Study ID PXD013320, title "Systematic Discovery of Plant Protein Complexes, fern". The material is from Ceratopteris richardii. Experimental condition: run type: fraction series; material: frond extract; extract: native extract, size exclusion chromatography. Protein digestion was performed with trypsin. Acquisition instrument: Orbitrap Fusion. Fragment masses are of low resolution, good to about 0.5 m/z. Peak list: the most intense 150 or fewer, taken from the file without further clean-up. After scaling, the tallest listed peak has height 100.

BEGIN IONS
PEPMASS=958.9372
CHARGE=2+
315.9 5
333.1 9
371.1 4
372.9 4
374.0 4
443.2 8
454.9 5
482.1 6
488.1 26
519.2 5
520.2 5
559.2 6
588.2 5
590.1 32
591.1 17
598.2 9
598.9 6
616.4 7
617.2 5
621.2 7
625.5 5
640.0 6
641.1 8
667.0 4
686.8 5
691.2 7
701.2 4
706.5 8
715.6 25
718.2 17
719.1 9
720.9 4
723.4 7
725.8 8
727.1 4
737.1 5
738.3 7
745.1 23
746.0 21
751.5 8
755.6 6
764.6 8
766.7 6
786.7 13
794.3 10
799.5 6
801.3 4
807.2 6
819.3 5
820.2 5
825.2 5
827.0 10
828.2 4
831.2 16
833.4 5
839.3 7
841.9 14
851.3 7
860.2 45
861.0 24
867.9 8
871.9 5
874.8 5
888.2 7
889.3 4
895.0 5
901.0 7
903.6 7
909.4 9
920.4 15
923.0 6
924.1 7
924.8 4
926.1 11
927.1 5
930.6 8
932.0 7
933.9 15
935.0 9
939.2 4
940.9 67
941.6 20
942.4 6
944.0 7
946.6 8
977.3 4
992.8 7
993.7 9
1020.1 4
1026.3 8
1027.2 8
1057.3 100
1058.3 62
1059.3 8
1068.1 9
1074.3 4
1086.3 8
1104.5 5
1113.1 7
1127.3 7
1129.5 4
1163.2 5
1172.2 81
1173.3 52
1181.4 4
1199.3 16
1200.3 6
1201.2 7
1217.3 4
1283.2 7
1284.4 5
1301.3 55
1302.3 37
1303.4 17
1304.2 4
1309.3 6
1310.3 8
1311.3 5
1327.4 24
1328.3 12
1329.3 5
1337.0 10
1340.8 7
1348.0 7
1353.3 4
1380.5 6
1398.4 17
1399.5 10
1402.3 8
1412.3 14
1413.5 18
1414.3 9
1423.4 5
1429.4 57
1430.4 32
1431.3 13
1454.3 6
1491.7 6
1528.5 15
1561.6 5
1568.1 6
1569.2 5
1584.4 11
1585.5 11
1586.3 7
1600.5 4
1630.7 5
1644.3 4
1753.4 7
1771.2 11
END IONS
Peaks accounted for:
ion	m/z
y2+ +WK	333.1
y3+ +W	519.2
y4+ +A	590.1
y5+ +Q	718.2
y6+ +L	831.2
y8+ +PE	1057.3
y9+ +D	1172.2
y10+ +E	1301.3
y11+ +Q	1429.4
y12+ +V	1528.5
b5+	488.1
b7+ +QE	745.1
b8+ +D	860.2
b10+ +PE	1086.3
b11+ +L	1199.3
b12+ +Q	1327.4
b13+ +A	1398.4
b14+ +W	1584.4
y2-NH3+	315.9
y5-NH3+	701.2
b6-H2O+	598.2
b7-H2O+	727.1
b9-H2O+	939.2
b11-H2O+	1181.4
b12-H2O+	1309.3
b12-NH3+	1310.3
b13-H2O+	1380.5
y5+ iso1	719.1
y8+ iso1	1058.3
y9+ iso1	1173.3
b11+ iso1	1200.3
y10+ iso1	1302.3
b12-NH3+ iso1	1311.3
b12+ iso1	1328.3
b13+ iso1	1399.5
y11+ iso1	1430.4
b14+ iso1	1585.5
Proposed peptides:
- ADSDVQEDPELQAWWK (confidence 99%)
Mods: none
Formula: C85H121N21O30
Calculated monoisotopic mass: 1915.8588 Da
Precursor error: +0.5 ppm
Share of listed intensity explained: 48%
Bond coverage: 10 of 15
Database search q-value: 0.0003
Source protein: Lipoxygenase (KP509_38G012900, A0A8T2Q1X5)
Protein positions: 692-707
Protein's organism: Ceratopteris richardii
Order not shown by the fragments: A1-D4, P9-E10, W15-K16